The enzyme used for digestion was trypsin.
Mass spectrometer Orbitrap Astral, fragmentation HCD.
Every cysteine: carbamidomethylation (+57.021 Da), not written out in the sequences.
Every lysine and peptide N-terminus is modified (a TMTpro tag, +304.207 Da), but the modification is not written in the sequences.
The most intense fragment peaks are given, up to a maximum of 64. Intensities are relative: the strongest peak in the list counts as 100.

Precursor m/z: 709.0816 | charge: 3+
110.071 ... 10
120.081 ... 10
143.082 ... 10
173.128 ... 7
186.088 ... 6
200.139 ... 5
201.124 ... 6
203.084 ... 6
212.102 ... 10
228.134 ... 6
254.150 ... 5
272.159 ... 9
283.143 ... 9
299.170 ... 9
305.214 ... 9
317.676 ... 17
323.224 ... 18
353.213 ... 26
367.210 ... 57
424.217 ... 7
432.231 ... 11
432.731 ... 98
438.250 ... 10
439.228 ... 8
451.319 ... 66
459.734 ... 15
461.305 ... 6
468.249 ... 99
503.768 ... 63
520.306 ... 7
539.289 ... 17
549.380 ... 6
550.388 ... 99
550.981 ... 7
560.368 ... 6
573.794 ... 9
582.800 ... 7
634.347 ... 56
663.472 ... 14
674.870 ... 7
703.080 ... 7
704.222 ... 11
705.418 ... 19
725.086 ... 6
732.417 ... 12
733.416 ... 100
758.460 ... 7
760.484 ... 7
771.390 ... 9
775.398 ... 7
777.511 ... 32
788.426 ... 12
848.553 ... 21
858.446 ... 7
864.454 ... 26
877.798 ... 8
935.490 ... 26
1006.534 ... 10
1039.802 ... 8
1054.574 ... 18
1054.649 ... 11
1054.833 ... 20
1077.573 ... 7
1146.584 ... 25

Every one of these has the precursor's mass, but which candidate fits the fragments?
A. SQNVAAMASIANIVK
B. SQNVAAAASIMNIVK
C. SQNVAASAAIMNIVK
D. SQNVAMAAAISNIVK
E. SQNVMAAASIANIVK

E fits best. Totals of matched b and y ions: 10 for A, 7 for B, 7 for C, 10 for D and 12 for E.

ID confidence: very strong, 99%
Ion assignments:
* 254.150 = internal-ASI-H2O
* 272.159 = internal-ASI
* 299.170 = internal-IAN
* 305.214 = whole tag
* 451.319 = y1
* 520.306 = b2
* 550.388 = y2
* 634.347 = b3
* 663.472 = y3
* 703.080 = p-H2O 3+
* 705.418 = a4
* 733.416 = b4
* 760.484 = y4-NH3
* 777.511 = y4
* 848.553 = y5
* 864.454 = b5
* 935.490 = b6
* 1006.534 = b7
* 1077.573 = b8
* 1146.584 = b9-H2O